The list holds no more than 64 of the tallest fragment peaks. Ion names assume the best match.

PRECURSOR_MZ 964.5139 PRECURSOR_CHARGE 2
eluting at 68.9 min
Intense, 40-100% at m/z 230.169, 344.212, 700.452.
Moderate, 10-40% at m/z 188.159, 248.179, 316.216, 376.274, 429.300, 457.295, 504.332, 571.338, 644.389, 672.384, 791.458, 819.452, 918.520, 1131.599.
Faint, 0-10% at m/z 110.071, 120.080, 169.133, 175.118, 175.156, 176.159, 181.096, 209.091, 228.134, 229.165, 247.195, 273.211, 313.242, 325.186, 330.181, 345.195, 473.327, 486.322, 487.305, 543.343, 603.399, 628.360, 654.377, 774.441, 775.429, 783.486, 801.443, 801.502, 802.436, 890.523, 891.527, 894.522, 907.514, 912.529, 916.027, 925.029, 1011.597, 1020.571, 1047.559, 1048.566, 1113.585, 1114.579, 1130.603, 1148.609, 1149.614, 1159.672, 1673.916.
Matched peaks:
y1: 376.274
y2: 504.332
y3: 603.399
y4: 700.452
b1: 344.212
b2: 457.295
b3: 571.338
b4: 672.384
b5: 819.452
b6: 918.520
b7: 1047.559
y2-18: 486.322
y2-17: 487.305
y5-98: 783.486
y6-98: 912.529
y7-98: 1011.597
b4-18: 654.377
b5-18: 801.443
b8-98: 1130.603
a1: 316.216
a2: 429.300
a3: 543.343
a4: 644.389
a5: 791.458
a6: 890.523
int IN: 228.134
int PVQ: 325.186
F immonium: 120.080
tag ion: 230.169
Best match: (tmt)-NINTFVET(ph)PVQK(tmt), probability 0.99
Modified residues: a TMT 6/10/11-plex tag on the N-terminus, phosphorylation on T8 and a TMT 6/10/11-plex tag on K12 | Formula: C78[13C]8H141N18[15N]2O27P | Calculated mass: 1927.0222 Da | Share of listed intensity explained: 74% | Backbone bonds with an ion: 11 of 11 | Protein match: Proliferation marker protein Ki-67 (MKI67, P46013) | Position in protein: 2399-2410 | Measured neutral mass: 1927.013 Da | Residues whose order the peaks leave open: none

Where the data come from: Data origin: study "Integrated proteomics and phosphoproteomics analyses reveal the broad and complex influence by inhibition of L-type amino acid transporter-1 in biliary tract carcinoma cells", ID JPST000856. Species sampled: Homo sapiens. Experimental condition: strain: KKU-213; material: biliary tract cancer cells; extract: IMAC phosphopeptide enrichment. Digestion enzyme: trypsin. Tandem mass spectra were obtained on Q Exactive.